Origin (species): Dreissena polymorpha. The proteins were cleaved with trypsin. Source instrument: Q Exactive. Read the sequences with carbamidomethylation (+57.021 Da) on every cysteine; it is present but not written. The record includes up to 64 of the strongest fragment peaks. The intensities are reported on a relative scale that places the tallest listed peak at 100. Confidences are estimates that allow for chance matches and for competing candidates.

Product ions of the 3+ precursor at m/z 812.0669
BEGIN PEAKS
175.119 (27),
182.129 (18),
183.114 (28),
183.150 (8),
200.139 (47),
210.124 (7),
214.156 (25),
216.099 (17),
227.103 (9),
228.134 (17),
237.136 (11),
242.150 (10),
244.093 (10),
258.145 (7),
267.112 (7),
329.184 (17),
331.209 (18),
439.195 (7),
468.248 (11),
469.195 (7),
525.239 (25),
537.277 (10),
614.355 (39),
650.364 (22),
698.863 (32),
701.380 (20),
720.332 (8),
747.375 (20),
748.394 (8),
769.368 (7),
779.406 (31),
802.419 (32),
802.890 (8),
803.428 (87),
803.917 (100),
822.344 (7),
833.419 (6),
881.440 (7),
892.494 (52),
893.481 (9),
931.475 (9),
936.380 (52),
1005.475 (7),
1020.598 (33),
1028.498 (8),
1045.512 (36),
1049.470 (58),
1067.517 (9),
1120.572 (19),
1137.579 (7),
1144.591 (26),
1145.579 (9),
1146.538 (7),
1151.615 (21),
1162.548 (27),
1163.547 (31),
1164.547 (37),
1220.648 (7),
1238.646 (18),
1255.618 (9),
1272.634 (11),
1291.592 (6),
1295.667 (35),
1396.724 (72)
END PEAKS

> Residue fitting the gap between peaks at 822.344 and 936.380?
Observed difference: 114.036. Matching residue: asparagine (N). Residue mass: 114.043.

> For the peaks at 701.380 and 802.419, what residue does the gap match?
Taking the difference yields 101.039, in agreement with threonine (T), residue mass 101.048.

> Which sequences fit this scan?
1) VHSDPNDGNLIQVNETSPELQK (firm)

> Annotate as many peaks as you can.
237.136 b2+, 258.145 y2-NH3+, 439.195 b4+, 468.248 int(PELQ), 525.239 b10++, 614.355 y5+, 701.380 y6+, 802.419 y7+, 822.344 b8+, 931.475 y8+, 936.380 b9+, 1028.498 y9-NH3+, 1045.512 y9+, 1049.470 b10+, 1144.591 y10+, 1162.548 b11+, 1163.547 b11+ isotope, 1164.547 b11+ 2nd isotope, 1255.618 y11-NH3+, 1272.634 y11+